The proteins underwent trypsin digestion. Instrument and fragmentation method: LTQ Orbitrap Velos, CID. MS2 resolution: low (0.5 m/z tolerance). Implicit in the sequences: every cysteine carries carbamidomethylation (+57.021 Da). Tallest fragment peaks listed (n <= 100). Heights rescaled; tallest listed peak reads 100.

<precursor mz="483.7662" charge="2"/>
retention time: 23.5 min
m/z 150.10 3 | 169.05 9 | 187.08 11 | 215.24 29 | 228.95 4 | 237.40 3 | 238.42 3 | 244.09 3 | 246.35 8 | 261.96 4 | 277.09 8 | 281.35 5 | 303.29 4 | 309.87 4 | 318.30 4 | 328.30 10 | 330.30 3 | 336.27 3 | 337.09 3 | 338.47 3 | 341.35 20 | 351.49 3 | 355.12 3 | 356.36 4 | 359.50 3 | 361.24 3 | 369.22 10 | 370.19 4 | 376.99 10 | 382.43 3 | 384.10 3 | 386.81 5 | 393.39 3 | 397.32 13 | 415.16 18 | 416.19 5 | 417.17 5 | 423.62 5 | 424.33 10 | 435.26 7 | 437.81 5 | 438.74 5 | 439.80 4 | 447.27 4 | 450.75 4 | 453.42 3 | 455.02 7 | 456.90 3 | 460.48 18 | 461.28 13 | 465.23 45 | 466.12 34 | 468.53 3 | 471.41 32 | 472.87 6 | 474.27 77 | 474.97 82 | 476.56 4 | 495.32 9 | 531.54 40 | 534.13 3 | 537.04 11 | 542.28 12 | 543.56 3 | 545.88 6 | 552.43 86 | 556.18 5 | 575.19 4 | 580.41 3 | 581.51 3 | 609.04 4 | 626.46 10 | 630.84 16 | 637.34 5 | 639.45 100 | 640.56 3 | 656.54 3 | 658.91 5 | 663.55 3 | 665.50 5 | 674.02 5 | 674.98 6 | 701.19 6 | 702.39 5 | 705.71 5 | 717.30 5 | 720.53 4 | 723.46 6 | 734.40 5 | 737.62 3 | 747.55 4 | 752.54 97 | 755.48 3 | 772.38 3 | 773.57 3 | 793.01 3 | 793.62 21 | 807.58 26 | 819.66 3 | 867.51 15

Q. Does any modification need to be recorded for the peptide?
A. Nope.

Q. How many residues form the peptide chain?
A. 9 residues long.

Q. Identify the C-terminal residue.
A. The residue is lysine (K).

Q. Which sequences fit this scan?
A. VDLSPNPPK
Estimated probability: 0.99

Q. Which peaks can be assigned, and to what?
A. y3 at 341.35; y5 at 552.43; y5++ at 277.09; y6 at 639.45; y7 at 752.54; y7++ at 376.99; y8 at 867.51; b2 at 215.24; b3 at 328.30; b6 at 626.46; b7 at 723.46; b4-H2O at 397.32; a2 at 187.08; precursor-H2O++ at 474.97; y6 13C at 640.56

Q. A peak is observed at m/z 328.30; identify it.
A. The annotation at m/z 328.30 is b3, which stands for the first 3 residues (VDL), charge 1+.

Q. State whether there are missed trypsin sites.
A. It has none.